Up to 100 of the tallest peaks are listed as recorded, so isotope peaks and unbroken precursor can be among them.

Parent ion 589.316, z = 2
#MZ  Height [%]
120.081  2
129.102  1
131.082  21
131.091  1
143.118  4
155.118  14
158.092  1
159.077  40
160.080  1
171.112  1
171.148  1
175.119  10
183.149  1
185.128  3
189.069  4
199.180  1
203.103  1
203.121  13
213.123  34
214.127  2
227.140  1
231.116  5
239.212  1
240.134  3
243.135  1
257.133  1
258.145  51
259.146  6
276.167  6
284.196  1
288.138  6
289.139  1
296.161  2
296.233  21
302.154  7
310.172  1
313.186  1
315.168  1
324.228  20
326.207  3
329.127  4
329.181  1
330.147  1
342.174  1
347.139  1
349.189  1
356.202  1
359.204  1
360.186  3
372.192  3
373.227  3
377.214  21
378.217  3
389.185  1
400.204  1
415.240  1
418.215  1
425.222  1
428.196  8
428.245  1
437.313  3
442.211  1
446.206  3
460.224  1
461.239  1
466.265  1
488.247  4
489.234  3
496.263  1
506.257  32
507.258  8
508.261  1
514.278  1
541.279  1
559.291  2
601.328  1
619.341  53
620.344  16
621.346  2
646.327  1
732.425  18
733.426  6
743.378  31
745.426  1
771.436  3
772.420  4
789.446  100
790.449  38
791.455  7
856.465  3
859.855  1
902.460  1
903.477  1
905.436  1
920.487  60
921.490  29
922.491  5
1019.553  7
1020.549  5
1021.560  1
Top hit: SAVMGLIETTR - 0.99
PTMs: none; Formula: C49H88N14O17S; Monoisotopic mass: 1176.6173 Da; Backbone bonds with an ion: 9 of 10; From protein: Enoyl-CoA hydratase domain-containing protein 2, mitochondrial (ECHDC2, Q86YB7); Organism: Homo sapiens
Fragment assignments: 131.08: a2; 143.12: AV-CO internal; 158.09: y1-NH3; 159.08: b2; 160.08: b2 13C; 171.11: AV internal; 175.12: y1; 189.07: MG internal; 203.10: TT internal; 203.12: VM-CO internal; 231.12: VM internal; 240.13: b3-H2O; 243.14: IE internal; 258.15: b3; 259.15: b3 13C; 276.17: y2; 284.20: GLI internal; 288.14: VMG internal; 289.14: VMG internal 13C; 302.15: AVM internal; 310.17: y5^2; 359.20: y3-H2O; 360.19: y3-NH3; 377.21: y3; 378.22: y3 13C; 389.19: b4; 415.24: MGLI internal; 418.22: a5; 428.20: b5-H2O; 446.21: b5; 488.25: y4-H2O; 489.23: y4-NH3; 506.26: y4; 507.26: y4 13C; 508.26: y4 13C2; 541.28: b6-H2O; 559.29: b6; 601.33: y5-H2O; 619.34: y5; 620.34: y5 13C; 621.35: y5 13C2; 732.43: y6; 733.43: y6 13C; 771.44: y7-H2O; 772.42: y7-NH3; 789.45: y7; 790.45: y7 13C; 791.46: y7 13C2; 902.46: b9; 920.49: y8; 921.49: y8 13C; 922.49: y8 13C2; 1019.55: y9; 1020.55: y9 13C; 1021.56: y9 13C2

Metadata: Sampled organism(s): Homo sapiens. The fragmentation method was HCD.